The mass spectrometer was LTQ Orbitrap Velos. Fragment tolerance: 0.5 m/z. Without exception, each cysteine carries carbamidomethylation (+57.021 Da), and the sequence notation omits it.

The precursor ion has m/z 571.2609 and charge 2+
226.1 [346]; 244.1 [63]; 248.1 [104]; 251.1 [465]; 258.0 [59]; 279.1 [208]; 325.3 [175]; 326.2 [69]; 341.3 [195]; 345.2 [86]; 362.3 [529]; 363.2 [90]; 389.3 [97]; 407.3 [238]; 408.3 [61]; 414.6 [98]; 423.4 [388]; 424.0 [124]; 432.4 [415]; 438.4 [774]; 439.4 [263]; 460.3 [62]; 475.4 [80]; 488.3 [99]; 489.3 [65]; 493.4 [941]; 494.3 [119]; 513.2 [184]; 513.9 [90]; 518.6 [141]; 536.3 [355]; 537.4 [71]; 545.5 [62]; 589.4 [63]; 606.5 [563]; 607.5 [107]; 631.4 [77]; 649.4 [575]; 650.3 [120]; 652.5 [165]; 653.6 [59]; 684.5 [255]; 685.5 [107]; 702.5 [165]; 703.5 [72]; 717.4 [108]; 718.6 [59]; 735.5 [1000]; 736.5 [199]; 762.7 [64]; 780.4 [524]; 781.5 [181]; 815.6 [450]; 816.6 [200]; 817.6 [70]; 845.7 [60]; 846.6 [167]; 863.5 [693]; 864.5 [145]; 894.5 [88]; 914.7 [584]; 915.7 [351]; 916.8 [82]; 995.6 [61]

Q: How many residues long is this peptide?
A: A total of 9 residues.

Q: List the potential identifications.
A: T(+79.97)PKT(+79.97)NVPPK (prob. 0.95)

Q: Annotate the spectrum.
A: 244.1 = y(2), 251.1 = a(2), 279.1 = b(2), 341.3 = y(3), 389.3 = b(3)-H2O, 407.3 = b(3), 408.3 = b(3) 13C, 432.4 = y(7) 2+, 717.4 = y(6)-H2O, 718.6 = y(6)-H2O 13C, 735.5 = y(6), 736.5 = y(6) 13C, 863.5 = y(7), 864.5 = y(7) 13C, 995.6 = b(8)

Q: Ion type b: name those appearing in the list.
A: b2, b3 and b8.